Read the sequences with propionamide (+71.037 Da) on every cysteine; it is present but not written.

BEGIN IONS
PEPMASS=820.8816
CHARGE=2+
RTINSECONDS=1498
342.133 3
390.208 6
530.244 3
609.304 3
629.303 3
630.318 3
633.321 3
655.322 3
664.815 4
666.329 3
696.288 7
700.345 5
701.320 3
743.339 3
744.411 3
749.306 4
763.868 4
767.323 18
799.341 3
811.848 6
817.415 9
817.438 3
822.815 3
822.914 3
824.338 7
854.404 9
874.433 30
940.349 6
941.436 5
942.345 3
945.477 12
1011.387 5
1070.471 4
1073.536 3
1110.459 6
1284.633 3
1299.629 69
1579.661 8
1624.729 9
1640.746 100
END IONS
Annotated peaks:
* 390.208 = y3 +TNR
* 633.321 = y6 +SGV
* 817.415 = y8 +PS
* 874.433 = y9 +G
* 945.477 = y10 +A
* 1073.536 = y11 +Q
* 1299.629 = y13 +PE
* 342.133 = b3 +DPE
* 696.288 = b6 +PEQ
* 767.323 = b7 +A
* 824.338 = b8 +G
* 749.306 = b7-H2O
* 1640.746 = parent
Candidate: DPEPEQAGPSSGVTNR
Chance of being right: 90%
Other contenders: none close
Modifications: none | Monoisotopic mass: 1639.7438 Da | Precursor mass error: +3.0 ppm | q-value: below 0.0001 | Neutral mass: 1639.749 Da | Order not fixed by the main ion series: D1-E3, P4-E5, P9-S10, S11-V13, T14-R16

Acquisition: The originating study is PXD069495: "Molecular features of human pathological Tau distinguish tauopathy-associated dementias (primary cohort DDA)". Taxonomy: Homo sapiens. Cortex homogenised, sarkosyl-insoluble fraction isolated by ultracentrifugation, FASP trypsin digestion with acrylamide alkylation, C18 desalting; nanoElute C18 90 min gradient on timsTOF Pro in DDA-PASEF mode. Sample conditions: material: cerebral cortex; clinical group: chronic traumatic encephalopathy; extract: sarkosyl-insoluble fraction. Digest: trypsin. Spectrometer: timsTOF Pro.